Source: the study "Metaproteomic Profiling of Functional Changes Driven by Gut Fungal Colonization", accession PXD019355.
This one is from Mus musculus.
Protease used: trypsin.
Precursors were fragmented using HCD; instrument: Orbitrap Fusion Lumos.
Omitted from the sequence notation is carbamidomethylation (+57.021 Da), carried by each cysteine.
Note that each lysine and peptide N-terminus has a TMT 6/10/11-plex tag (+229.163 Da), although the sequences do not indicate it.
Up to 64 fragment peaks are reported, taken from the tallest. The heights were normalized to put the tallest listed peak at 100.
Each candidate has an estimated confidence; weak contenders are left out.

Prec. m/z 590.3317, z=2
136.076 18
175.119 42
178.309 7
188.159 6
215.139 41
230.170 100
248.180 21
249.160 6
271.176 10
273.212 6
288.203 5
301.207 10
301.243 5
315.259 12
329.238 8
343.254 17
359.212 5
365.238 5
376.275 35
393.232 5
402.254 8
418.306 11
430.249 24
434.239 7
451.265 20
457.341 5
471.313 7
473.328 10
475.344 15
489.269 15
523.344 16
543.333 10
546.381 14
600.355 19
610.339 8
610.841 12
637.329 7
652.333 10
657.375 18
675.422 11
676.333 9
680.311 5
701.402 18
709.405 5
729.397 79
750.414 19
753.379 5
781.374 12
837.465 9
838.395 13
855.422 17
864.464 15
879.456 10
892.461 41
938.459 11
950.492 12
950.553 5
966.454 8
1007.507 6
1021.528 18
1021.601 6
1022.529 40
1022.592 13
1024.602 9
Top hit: AELGEYIR, 99%
Modifications: only the fixed ones; Elemental formula: C50[13C]4H87N12[15N]O16; Matched intensity: 47%; Bond coverage: 7 of 7; From protein: Cytoplasmic dynein 1 heavy chain 1 (Dync1h1, Q9JHU4); Position in protein: 2510-2517; Species: Mus musculus; Residues the ladder does not order: none
Peak labels: 136.076 imm(Y); 175.119 y1; 230.170 cleaved tag; 271.176 y2-NH3; 273.212 a1; 288.203 y2; 301.207 b1; 402.254 a2; 430.249 b2; 434.239 y3-NH3; 451.265 y3; 543.333 b3; 600.355 b4; 637.329 y5; 701.402 a5; 729.397 b5; 750.414 y6; 864.464 a6; 879.456 y7; 892.461 b6